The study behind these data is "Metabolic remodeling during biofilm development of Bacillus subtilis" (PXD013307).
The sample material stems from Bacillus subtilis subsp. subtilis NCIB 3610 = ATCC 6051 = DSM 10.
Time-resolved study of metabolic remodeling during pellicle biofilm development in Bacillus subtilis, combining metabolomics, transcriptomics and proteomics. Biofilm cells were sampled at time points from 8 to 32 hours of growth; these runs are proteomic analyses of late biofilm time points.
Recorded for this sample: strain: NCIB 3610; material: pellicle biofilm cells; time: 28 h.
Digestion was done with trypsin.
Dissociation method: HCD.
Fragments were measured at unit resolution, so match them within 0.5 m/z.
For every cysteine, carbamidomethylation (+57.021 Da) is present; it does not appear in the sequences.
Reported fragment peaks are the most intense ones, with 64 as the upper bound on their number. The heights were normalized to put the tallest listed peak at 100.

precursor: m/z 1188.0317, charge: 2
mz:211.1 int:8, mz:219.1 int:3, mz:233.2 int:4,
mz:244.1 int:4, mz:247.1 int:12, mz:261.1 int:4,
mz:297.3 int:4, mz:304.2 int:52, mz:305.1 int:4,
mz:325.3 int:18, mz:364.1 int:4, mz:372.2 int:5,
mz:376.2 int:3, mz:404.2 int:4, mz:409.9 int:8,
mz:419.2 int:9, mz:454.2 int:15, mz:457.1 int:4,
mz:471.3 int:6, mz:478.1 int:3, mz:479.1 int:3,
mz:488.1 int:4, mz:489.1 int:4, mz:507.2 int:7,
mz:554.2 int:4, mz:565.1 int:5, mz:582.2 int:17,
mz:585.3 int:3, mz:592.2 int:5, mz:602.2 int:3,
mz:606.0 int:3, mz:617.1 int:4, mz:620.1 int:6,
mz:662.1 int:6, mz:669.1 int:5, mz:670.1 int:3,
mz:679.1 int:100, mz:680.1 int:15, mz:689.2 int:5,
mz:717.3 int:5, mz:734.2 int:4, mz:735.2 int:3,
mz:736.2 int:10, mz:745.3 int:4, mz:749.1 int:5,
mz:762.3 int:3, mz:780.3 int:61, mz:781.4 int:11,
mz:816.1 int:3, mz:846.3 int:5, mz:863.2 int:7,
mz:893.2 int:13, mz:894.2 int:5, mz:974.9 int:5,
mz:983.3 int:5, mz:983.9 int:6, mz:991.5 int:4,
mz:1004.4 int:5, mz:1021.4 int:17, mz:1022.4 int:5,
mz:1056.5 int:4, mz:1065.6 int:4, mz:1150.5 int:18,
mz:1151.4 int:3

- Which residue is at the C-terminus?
  Residue: arginine (R).

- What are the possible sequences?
  MDYPLNEQSFEQITPYDER - 99%

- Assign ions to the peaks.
  219.1: a2, 247.1: b2, 304.2: y2, 419.2: y3, 479.1: a4, 489.1: b4-H2O, 507.2: b4, 565.1: y4-NH3, 582.2: y4, 592.2: a5, 602.2: b5-H2O, 620.1: b5, 679.1: y5, 680.1: y5 isotope, 717.3: b6-NH3, 734.2: b6, 762.3: y6-H2O, 780.3: y6, 781.4: y6 isotope, 846.3: b7-NH3, 863.2: b7, 893.2: y7, 894.2: y7 isotope, 991.5: b8, 1004.4: y8-NH3, 1021.4: y8, 1022.4: y8 isotope, 1150.5: y9, 1151.4: y9 isotope

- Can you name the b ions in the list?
  b2, b4, b5, b6, b7 and b8.

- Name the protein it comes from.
  Spore coat protein T (cotT, P11863), residues 1 to 19.

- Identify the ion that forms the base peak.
  Peak at m/z 679.1, assigned y5: the last 5 residues (PYDER), charge 1+.

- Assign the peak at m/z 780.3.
  Ion y6 is the peak at m/z 780.3: the last 6 residues (TPYDER), charge 1+.